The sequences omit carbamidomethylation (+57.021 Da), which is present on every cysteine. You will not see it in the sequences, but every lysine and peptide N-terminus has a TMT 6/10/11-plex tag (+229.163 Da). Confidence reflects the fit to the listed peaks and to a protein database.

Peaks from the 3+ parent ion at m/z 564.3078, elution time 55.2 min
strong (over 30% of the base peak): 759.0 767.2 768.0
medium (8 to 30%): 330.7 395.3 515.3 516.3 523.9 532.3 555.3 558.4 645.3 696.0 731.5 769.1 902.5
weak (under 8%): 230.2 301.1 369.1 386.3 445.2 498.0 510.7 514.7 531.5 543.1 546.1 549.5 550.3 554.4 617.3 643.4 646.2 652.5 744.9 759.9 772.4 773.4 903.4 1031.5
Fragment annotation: 532.3 [y2], 330.7 [y3^2+], 395.3 [y4^2+], 523.9 [y6^2+], 652.5 [y9^2+], 696.0 [y10^2+], 301.1 [b1], 445.2 [b3], 645.3 [b5], 773.4 [b6], 902.5 [b7], 1031.5 [b8], 759.0 [b10^2+], 772.4 [y4-NH3], 558.4 [parent-H2O^3+], 646.2 [b5 iso1], 903.4 [b7 iso1]
Putative peptide: ASGAEQEEQKR
Posterior probability: 99%
Modified residues: only the fixed ones | Elemental formula: C64[13C]8H121N19[15N]2O25 | Monoisotopic mass: 1689.9052 Da | Precursor mass error: -2.1 ppm | Matched intensity: 41% | Bond coverage: 9 of 10 | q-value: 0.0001 | From protein: GTPase IMAP family member 4 (Gimap4, Q8K3K9) | Protein positions: 193-203 | Precursor neutral mass: 1689.902 Da | Residues whose order the peaks leave open: A4-E5

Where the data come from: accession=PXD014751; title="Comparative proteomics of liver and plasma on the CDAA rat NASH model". The material is from Rattus norvegicus. The sample: strain: Han Wistar (RjHan:WI); time: 12 weeks on diet; diet: CDAA and CSAA animals mixed in one TMT plex. Peptides were generated by digestion with trypsin. Precursors were fragmented using CID; instrument: Orbitrap Fusion Lumos. Fragments were measured at unit resolution, so match them within 0.5 m/z.